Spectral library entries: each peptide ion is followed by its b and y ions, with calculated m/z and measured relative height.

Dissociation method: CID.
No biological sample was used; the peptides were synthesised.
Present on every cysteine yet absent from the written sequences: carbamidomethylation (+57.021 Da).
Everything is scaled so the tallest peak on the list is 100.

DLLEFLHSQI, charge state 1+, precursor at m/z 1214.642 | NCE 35
347.193, 1 <y3>;
471.245, 1 <b4>;
484.251, 36 <y4>;
597.336, 13 <y5>;
618.313, 9 <b5>;
731.397, 22 <b6>;
744.404, 19 <y6>;
868.456, 100 <b7>;
873.446, 13 <y7>;
955.488, 96 <b8>;
986.531, 20 <y8>;
1083.547, 92 <b9>;
1099.615, 25 <y9>

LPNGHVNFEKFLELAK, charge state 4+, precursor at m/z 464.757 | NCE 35
147.113, 2 <y1>;
166.121, 2 <y3++>;
211.144, 4 <b2>;
218.150, 1 <y2>;
260.137, 3 <b5++>;
283.513, 1 <y7+++>;
287.184, 2 <y5++>;
309.672, 4 <b6++>;
325.187, 1 <b3>;
326.527, 1 <y8+++>;
331.234, 5 <y3>;
360.718, 8 <y6++>;
366.693, 3 <b7++>;
379.533, 3 <b10+++>;
382.208, 1 <b4>;
413.564, 2 <y10+++>;
424.766, 3 <y7++>;
428.556, 8 <b11+++>;
446.587, 100 <y11+++>;
460.277, 1 <y4>;
466.251, 1 <b12+++>;
489.287, 2 <y8++>;
492.273, 6 <y12+++>;
504.749, 4 <b9++>;
509.265, 3 <b13+++>;
511.280, 8 <y13+++>;
519.267, 7 <b5>;
546.959, 5 <b14+++>;
549.295, 75 <y14+++>;
562.821, 11 <y9++>;
568.796, 4 <b10++>;
570.638, 7 <b15+++>;
573.361, 8 <y5>;
618.336, 2 <b6>;
619.843, 20 <y10++>;
642.330, 2 <b11++>;
669.377, 23 <y11++>;
720.429, 6 <y6>;
732.379, 1 <b7>;
737.906, 4 <y12++>;
763.394, 4 <b13++>;
766.417, 9 <y13++>;
823.438, 5 <y14++>;
848.524, 1 <y7>;
855.454, 1 <b15++>;
879.447, 1 <b8>;
977.567, 1 <y8>;
1008.490, 2 <b9>;
1124.635, 1 <y9>;
1136.585, 1 <b10>

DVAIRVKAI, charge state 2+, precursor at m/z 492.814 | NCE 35
203.139, 23 <y2>;
215.103, 38 <b2>;
278.166, 1 <b5++>;
286.140, 22 <b3>;
293.705, 1 <y5++>;
331.234, 7 <y3>;
350.247, 4 <y6++>;
385.766, 70 <y7++>;
391.748, 5 <b7++>;
399.224, 4 <b4>;
427.266, 100 <b8++>;
430.302, 6 <y4>;
435.300, 54 <y8++>;
555.325, 9 <b5>;
586.404, 29 <y5>;
654.393, 13 <b6>;
699.488, 25 <y6>;
770.525, 74 <y7>;
782.488, 61 <b7>;
853.525, 5 <b8>;
869.593, 1 <y8>

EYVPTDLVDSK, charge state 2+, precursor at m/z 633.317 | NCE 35
234.145, 3 <y2>;
293.113, 9 <b2>;
338.679, 1 <y6++>;
349.172, 5 <y3>;
389.203, 1 <y7++>;
392.182, 9 <b3>;
437.729, 64 <y8++>;
448.240, 4 <y4>;
487.264, 8 <y9++>;
489.234, 1 <b4>;
561.324, 3 <y5>;
590.282, 1 <b5>;
676.351, 3 <y6>;
705.309, 1 <b6>;
777.399, 3 <y7>;
818.393, 1 <b7>;
874.452, 100 <y8>;
917.461, 1 <b8>;
973.520, 7 <y9>;
1032.488, 1 <b9>;
1119.520, 1 <b10>;
1136.583, 1 <y10>

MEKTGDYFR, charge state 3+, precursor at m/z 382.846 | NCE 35
161.597, 1 <y2++>;
175.119, 2 <y1>;
195.096, 1 <b3++>;
243.129, 4 <y3++>;
261.090, 7 <b2>;
274.131, 1 <b5++>;
300.642, 1 <y4++>;
322.187, 11 <y2>;
329.153, 1 <y5++>;
331.644, 10 <b6++>;
389.185, 1 <b3>;
413.176, 2 <b7++>;
443.725, 63 <y7++>;
485.251, 15 <y3>;
490.233, 7 <b4>;
508.246, 100 <y8++>;
547.254, 1 <b5>;
600.278, 2 <y4>;
657.299, 3 <y5>;
662.281, 2 <b6>;
758.347, 9 <y6>;
825.345, 1 <b7>;
886.442, 1 <y7>

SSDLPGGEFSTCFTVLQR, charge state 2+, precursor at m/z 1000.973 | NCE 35
290.098, 1 <b3>;
303.178, 1 <y2>;
403.182, 2 <b4>;
416.262, 12 <y3>;
500.235, 4 <b5>;
515.330, 6 <y4>;
557.257, 2 <b6>;
614.278, 1 <b7>;
616.378, 8 <y5>;
743.321, 3 <b8>;
751.359, 1 <y13++>;
763.446, 7 <y6>;
799.885, 100 <y14++>;
856.427, 11 <y15++>;
890.389, 4 <b9>;
913.941, 2 <y16++>;
923.477, 7 <y7>;
957.457, 5 <y17++>;
977.421, 4 <b10>;
1024.524, 7 <y8>;
1078.469, 3 <b11>;
1111.556, 12 <y9>;
1238.499, 1 <b12>;
1258.625, 14 <y10>;
1385.568, 4 <b13>;
1387.667, 5 <y11>;
1444.689, 4 <y12>;
1486.615, 3 <b14>;
1501.710, 8 <y13>;
1585.684, 7 <b15>;
1598.763, 15 <y14>;
1698.768, 3 <b16>;
1711.847, 1 <y15>;
1826.827, 2 <b17>;
1826.874, 2 <y16>

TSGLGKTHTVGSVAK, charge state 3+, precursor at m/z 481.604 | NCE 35
147.113, 4 <y1>;
159.113, 1 <y3++>;
189.087, 14 <b2>;
218.150, 1 <y2>;
231.140, 1 <y5++>;
246.108, 12 <b3>;
280.674, 1 <y6++>;
317.218, 2 <y3>;
323.182, 2 <b7++>;
331.198, 23 <y7++>;
359.193, 11 <b4>;
391.711, 16 <b8++>;
399.727, 9 <y8++>;
404.250, 10 <y4>;
416.214, 2 <b5>;
442.235, 51 <b9++>;
450.251, 14 <y9++>;
461.272, 75 <y5>;
491.769, 4 <b10++>;
514.298, 8 <y10++>;
520.280, 2 <b11++>;
542.809, 100 <y11++>;
544.309, 5 <b6>;
560.340, 25 <y6>;
563.796, 7 <b12++>;
599.351, 22 <y12++>;
613.330, 13 <b13++>;
627.862, 88 <y13++>;
645.357, 5 <b7>;
648.849, 24 <b14++>;
661.388, 29 <y7>;
671.378, 38 <y14++>;
782.416, 7 <b8>;
798.447, 2 <y8>;
883.463, 1 <b9>;
899.495, 3 <y9>;
982.532, 1 <b10>;
1039.553, 1 <b11>

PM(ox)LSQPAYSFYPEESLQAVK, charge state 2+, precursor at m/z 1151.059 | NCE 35
358.180, 4 <b3>;
445.212, 5 <b4>;
445.277, 5 <y4>;
558.361, 2 <y5>;
573.270, 24 <b5>;
582.301, 1 <y10++>;
645.393, 8 <y6>;
655.835, 1 <y11++>;
670.323, 3 <b6>;
741.360, 5 <b7>;
774.436, 8 <y7>;
780.883, 2 <y13++>;
816.401, 3 <y14++>;
864.928, 3 <y15++>;
903.478, 4 <y8>;
904.423, 21 <b8>;
928.957, 3 <y16++>;
972.473, 3 <y17++>;
991.455, 7 <b9>;
1000.531, 78 <y9>;
1029.015, 15 <y18++>;
1102.533, 8 <y19++>;
1138.524, 7 <b10>;
1163.594, 20 <y10>;
1301.587, 27 <b11>;
1310.663, 17 <y11>;
1397.695, 52 <y12>;
1398.640, 27 <b12>;
1527.682, 3 <b13>;
1560.758, 18 <y13>;
1631.795, 4 <y14>;
1656.725, 3 <b14>;
1728.848, 100 <y15>;
1743.757, 1 <b15>;
1856.841, 4 <b16>;
1856.906, 4 <y16>;
1943.938, 5 <y17>;
1984.900, 1 <b17>